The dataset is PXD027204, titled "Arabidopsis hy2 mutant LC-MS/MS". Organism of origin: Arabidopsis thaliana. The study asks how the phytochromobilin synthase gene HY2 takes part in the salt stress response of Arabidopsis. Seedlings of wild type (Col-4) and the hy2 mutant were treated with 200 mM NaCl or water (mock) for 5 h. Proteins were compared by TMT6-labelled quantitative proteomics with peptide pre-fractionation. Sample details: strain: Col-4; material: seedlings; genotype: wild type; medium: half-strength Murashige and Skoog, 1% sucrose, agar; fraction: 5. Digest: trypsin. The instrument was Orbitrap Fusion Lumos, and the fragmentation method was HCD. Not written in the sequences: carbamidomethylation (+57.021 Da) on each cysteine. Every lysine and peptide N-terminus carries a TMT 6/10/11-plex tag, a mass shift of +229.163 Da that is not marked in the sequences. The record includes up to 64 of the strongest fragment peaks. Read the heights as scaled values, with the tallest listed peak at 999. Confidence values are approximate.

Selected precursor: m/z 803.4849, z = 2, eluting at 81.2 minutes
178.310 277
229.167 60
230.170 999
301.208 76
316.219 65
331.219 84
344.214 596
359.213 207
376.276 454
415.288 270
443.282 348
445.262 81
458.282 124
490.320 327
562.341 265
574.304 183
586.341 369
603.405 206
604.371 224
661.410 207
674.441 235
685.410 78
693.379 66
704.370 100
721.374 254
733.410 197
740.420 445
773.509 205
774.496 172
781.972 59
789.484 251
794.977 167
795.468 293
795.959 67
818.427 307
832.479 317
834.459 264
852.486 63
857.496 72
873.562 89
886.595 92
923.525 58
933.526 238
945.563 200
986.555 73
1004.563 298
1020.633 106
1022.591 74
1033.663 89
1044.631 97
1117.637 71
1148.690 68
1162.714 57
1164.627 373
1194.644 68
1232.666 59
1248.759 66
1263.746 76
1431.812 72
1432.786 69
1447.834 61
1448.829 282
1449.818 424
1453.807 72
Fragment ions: 376.276 -> y1 | 562.341 -> y3 | 661.410 -> y4 | 774.496 -> y5 | 873.562 -> y6 | 1020.633 -> y7 | 1148.690 -> y8 | 359.213 -> b1 | 458.282 -> b2 | 586.341 -> b3 | 733.410 -> b4 | 832.479 -> b5 | 945.563 -> b6 | 1044.631 -> b7 | 331.219 -> a1 | 794.977 -> precursor-NH3^2+ | 230.170 -> intact tag
Proposed sequence: EVQFVIVGEK
Estimated probability: 99%
Molecular formula: C69[13C]8H126N14[15N]2O20 | Mass error: +0.6 ppm | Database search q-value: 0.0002 | Order not shown by the fragments: G8-E9